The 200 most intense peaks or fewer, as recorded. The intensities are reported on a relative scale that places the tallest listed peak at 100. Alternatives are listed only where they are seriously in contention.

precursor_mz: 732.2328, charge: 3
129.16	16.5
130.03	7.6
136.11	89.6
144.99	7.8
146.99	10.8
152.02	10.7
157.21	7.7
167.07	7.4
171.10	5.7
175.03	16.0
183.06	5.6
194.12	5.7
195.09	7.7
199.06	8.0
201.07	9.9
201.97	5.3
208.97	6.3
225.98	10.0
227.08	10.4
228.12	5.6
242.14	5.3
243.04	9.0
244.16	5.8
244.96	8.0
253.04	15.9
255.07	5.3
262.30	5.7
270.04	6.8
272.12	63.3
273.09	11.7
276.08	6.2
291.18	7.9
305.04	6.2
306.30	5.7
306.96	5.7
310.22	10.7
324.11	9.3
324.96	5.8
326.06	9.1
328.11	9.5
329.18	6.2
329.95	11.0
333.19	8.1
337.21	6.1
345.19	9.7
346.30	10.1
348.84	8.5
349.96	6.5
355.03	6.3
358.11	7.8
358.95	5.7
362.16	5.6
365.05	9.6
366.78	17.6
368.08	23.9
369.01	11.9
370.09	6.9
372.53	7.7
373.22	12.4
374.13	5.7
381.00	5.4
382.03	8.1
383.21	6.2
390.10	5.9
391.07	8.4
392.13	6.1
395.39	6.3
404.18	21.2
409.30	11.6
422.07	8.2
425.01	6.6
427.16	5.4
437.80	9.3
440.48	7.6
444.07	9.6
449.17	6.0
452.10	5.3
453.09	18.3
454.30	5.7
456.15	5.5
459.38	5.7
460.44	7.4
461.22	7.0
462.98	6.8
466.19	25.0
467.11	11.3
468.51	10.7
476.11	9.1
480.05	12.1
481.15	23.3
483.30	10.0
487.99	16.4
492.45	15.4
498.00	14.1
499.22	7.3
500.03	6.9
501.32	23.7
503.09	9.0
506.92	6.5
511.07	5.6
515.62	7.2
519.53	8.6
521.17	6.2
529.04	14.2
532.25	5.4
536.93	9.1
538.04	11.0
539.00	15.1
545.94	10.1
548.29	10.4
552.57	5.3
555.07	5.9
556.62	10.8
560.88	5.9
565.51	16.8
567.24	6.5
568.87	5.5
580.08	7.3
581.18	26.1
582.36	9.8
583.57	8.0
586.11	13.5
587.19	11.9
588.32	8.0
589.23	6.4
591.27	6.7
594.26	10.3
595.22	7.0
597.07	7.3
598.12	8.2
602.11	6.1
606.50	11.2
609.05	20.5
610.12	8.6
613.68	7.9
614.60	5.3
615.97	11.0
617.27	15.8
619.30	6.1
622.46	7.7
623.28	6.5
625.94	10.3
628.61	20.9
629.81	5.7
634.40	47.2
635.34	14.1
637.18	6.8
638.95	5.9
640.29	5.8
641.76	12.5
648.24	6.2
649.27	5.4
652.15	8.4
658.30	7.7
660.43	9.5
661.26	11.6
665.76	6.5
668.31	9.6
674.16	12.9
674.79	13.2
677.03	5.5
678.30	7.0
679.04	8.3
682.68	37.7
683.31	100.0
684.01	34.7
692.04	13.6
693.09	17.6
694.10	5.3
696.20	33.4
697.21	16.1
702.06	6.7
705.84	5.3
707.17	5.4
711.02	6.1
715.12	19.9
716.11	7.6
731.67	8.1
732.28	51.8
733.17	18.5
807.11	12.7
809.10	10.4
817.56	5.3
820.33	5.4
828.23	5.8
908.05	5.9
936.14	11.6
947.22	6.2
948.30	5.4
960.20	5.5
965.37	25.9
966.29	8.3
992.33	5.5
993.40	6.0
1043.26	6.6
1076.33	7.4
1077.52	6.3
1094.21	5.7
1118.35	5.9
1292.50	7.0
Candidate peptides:
- HDDLQT(+79.97)DES(+79.97)S(+79.97)MDDGHPR (very strong, 99%)
Formula: C76H118N25O43P3S
Theoretical neutral mass: 2193.6749 Da
Error: +0.8 ppm
Backbone bonds with an ion: 8 of 16
Protein: Ran-binding protein 10 (Ranbp10, Q6VN19)
Organism: Mus musculus
Observed mass: 2193.677 Da
Fragment assignments:
175.03 y1
272.12 y2
409.30 y3
466.19 y4
696.20 y6
253.04 b2
368.08 b3
481.15 b4
404.18 b7-H3PO4++
453.09 b7++ or a4
697.21 y6 iso1

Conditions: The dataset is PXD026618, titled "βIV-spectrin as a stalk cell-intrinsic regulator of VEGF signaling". Organism(s): Mus musculus. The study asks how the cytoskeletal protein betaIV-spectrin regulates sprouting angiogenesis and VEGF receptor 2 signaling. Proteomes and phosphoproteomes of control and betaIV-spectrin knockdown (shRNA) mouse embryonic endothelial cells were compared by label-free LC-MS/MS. Sample details: material: endothelial cells; extract: phosphopeptide enrichment, TiO2. Tandem mass spectra were obtained on Orbitrap Fusion Lumos. Fragment masses are of low resolution, good to about 0.5 m/z.